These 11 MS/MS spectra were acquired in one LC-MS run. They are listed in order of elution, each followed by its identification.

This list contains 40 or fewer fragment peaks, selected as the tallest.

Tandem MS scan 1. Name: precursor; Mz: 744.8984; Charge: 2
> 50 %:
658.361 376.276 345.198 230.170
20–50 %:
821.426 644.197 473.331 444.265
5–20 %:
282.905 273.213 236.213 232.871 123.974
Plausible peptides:
* [TMT6plex]-DVVDYYEK[TMT6plex] | firm
Peaks accounted for: cleaved tag = 230.170, b1 = 345.198, b4 = 658.361, y1 = 376.276, b2 = 444.265, b5 = 821.426

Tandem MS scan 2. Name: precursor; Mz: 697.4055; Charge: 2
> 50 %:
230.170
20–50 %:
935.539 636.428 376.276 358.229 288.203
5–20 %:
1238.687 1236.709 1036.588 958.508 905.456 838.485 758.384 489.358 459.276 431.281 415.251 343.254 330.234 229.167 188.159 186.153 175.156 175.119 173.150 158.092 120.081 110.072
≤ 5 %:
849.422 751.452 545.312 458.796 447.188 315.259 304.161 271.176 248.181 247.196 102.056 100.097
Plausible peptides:
* [TMT6plex]-QTPSDFLK[TMT6plex] | firm
Peaks accounted for: cleaved tag = 230.170, b1 = 358.229, y1 = 376.276, y3 = 636.428, y6 = 935.539, b2 = 459.276, a1 = 330.234, b5 = 758.384, y2 = 489.358, a2 = 431.281, y7 = 1036.588, Imm-F = 120.081, y5 = 838.485, b6 = 905.456, y4 = 751.452, internal PSDF = 447.188

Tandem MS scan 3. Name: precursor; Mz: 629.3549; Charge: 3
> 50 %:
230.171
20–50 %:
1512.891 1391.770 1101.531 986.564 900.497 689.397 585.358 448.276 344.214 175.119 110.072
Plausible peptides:
* [TMT6plex]-NLQVTDPTVSTLNVR | good
Peaks accounted for: cleaved tag = 230.171, b3 = 585.358, y1 = 175.119, b1 = 344.214, y9 = 986.564, b6 = 900.497, y6 = 689.397

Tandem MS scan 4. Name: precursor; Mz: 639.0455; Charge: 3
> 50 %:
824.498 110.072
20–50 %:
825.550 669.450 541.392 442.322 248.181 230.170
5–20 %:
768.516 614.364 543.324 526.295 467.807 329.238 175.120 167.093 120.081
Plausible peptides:
* [TMT6plex]-VLVQVGHEPLAPTLGR | firm
Peaks accounted for: Imm-H = 110.072, y8 = 824.498, b4 = 669.450, cleaved tag = 230.170, b2 = 442.322, b3 = 541.392, y5 = 543.324, y6 = 614.364, y1 = 175.120, y5-NH3 = 526.295, b1 = 329.238, b5 = 768.516

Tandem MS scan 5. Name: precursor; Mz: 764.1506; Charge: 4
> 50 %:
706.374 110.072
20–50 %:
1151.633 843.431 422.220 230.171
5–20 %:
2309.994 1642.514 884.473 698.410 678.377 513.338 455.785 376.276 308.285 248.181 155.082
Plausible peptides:
* [TMT6plex]-YQGQHVPGSPFQFTVGPLGEGGAHK[TMT6plex] | good
Peaks accounted for: b4 = 706.374, Imm-H = 110.072, cleaved tag = 230.171, b5 = 843.431, y10 = 1151.633, b5 2+ = 422.220, y7 = 884.473, y2 = 513.338, y1 = 376.276, a4 = 678.377, y5 = 698.410, internal PG = 155.082

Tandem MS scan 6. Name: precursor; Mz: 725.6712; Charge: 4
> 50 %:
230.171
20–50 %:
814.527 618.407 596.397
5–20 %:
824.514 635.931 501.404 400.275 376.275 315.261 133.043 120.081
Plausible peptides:
* [TMT6plex]-IGPVLDSSC[Carbamidomethyl]LQTEVK[TMT6plex]PVLEK[TMT6plex] | good
Peaks accounted for: cleaved tag = 230.171, b4 = 596.397, y3 = 618.407, y5 = 814.527, b6 = 824.514, b2 = 400.275, a1 = 315.261, y1 = 376.275, y7 2+ = 635.931, Imm-C(cam) = 133.043

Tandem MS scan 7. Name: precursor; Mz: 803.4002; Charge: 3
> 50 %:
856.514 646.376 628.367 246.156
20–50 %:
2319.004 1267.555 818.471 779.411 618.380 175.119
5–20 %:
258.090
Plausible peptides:
* [TMT6plex]-APFTPIVGEPC[Carbamidomethyl]C[Carbamidomethyl]ALFTGDAR | good
Peaks accounted for: y2 = 246.156, b4 = 646.376, b4-H2O = 628.367, b6 = 856.514, y11 = 1267.555, a4 = 618.380, y1 = 175.119, y7 = 779.411, internal PC[Carbamidomethyl] = 258.090

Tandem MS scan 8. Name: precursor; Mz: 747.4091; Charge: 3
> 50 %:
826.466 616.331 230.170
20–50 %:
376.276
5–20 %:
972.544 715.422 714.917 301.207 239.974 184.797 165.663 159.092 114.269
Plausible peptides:
* [TMT6plex]-AWEPLIEEAPANQWK[TMT6plex] | good
Peaks accounted for: cleaved tag = 230.170, b3 = 616.331, b5 = 826.466, y1 = 376.276, b1 = 301.207, y6 = 972.544, Imm-W = 159.092

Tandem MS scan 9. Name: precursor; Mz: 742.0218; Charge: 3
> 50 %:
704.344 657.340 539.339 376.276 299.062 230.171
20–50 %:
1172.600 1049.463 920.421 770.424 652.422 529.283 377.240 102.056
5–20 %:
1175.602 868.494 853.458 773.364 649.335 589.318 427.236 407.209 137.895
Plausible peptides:
* [TMT6plex]-FPDDSEEVDAQLLEMTR | good
Peaks accounted for: b4 = 704.344, cleaved tag = 230.171, b1 = 377.240, Imm-E = 102.056, b7 = 1049.463, b6 = 920.421, y10 = 1175.602, b3 = 589.318, b5-H2O = 773.364, y5 = 649.335, y3 = 407.209

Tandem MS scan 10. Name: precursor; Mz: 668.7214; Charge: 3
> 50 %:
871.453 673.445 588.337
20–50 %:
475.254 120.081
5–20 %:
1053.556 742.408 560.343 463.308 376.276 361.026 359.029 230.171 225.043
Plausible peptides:
* [TMT6plex]-MNLPGEVTFLPLSK[TMT6plex] | firm
Peaks accounted for: b3 = 588.337, y4 = 673.445, b6 = 871.453, b2 = 475.254, Imm-F = 120.081, y2 = 463.308, cleaved tag = 230.171, b5 = 742.408, b8-H2O = 1053.556, a3 = 560.343, y1 = 376.276

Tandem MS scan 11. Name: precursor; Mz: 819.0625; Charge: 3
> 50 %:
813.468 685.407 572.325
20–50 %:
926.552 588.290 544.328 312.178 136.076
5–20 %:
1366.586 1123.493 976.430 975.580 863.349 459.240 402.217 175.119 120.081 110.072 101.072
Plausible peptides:
* [TMT6plex]-GDGLIQLYENFLC[Carbamidomethyl]DFEHR | firm
Peaks accounted for: b4 = 572.325, b6 = 813.468, b5 = 685.407, Imm-Y = 136.076, a4 = 544.328, y4 = 588.290, b7 = 926.552, y2 = 312.178, Imm-F = 120.081, b3 = 459.240, y1 = 175.119, y6 = 863.349, y7 = 976.430, y8 = 1123.493, Imm-H = 110.072, Imm-Q = 101.072, y10 = 1366.586, b2 = 402.217

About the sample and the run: The sample was taken from Danio rerio. Tissue homogenized in urea/thiourea/CHAPS/TEAB; TCEP reduction, iodoacetamide alkylation, overnight trypsin digestion; TMT-6plex labelling and pooling; nanoLC gradient 5–95% acetonitrile, data-dependent acquisition on Q Exactive. The sample: material: testis; time: 21 days exposure. Peptides were generated by digestion with trypsin. Source instrument: Q Exactive.